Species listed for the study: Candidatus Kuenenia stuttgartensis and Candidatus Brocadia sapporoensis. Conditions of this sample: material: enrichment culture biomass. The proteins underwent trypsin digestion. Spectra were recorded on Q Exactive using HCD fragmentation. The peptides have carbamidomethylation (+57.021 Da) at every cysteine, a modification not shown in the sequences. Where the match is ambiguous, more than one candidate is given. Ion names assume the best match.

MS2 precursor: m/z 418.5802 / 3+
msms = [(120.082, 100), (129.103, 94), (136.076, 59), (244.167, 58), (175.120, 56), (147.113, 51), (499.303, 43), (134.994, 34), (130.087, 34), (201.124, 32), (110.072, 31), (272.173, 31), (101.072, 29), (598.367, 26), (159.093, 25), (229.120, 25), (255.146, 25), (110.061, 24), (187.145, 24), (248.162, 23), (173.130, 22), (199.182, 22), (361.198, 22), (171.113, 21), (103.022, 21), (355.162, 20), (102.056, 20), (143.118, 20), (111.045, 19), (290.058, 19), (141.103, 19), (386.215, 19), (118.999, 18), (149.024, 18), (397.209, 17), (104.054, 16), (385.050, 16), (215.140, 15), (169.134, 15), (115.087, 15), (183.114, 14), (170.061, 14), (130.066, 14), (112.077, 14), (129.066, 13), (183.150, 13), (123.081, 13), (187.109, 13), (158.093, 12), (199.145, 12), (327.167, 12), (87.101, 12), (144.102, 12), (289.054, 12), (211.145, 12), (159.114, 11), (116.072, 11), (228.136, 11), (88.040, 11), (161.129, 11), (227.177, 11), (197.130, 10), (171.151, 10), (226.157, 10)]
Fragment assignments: 175.120: y1, 272.173: y2, 386.215: y3, 499.303: y4, 598.367: y5, 229.120: b2, 158.093: y1-17, 255.146: y2-17, 397.209: b4-18, 201.124: a2, 88.040: imm. D, 101.072: imm. Q
Best match: LDVSLQVLNPR - 99%
Elemental formula: C55H96N16O17; Monoisotopic mass: 1252.7139 Da; Protein's organism: Kuenenia stuttgartiensis; Precursor neutral mass: 1252.719 Da; Residues whose order the peaks leave open: L1-D2, V3-Q6